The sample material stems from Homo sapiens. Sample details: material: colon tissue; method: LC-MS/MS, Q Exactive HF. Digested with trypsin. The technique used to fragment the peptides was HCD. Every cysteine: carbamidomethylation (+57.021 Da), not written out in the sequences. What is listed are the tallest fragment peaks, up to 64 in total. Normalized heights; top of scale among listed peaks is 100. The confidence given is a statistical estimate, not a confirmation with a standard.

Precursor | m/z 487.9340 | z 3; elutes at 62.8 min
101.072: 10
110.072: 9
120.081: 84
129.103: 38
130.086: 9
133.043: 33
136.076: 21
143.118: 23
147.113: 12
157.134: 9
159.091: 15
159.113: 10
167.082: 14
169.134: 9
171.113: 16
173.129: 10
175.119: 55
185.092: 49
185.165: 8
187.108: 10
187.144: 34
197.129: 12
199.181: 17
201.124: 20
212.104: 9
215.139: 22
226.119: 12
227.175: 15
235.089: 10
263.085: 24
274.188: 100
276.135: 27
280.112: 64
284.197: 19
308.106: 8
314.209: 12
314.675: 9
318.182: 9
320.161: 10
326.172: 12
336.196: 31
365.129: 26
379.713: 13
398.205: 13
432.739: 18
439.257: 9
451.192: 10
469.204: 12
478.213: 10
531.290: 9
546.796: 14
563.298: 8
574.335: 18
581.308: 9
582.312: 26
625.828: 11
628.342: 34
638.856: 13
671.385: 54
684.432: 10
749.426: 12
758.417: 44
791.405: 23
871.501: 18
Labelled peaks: [(120.081, "imm. F"), (133.043, "a1"), (143.118, "int(GL-CO)"), (167.082, "int(SP-H2O)"), (171.113, "int(GL)"), (173.129, "int(LS-CO)"), (175.119, "y1"), (185.092, "int(SP)"), (199.181, "int(LL-CO)"), (201.124, "int(LS)"), (227.175, "int(LL)"), (274.188, "y2"), (280.112, "a2"), (284.197, "int(GLL)"), (308.106, "b2"), (314.209, "int(LLS)"), (318.182, "int(FGL)"), (336.196, "y6^2"), (365.129, "b3"), (379.713, "y7^2"), (398.205, "int(PGKD)"), (478.213, "b4"), (574.335, "y5"), (671.385, "y6"), (758.417, "y7"), (871.501, "y8")]
Suggested sequence: CFGLLLSPGKDVR (99%)
PTMs: only the fixed ones
Theoretical neutral mass: 1460.7810 Da
Protein match: Rab GTPase-activating protein 1 (RABGAP1, Q9Y3P9)
Residues: 346-358
Protein's organism: Homo sapiens
Observed mass: 1460.780 Da
Order taken from the database: C1-F2, G9-D11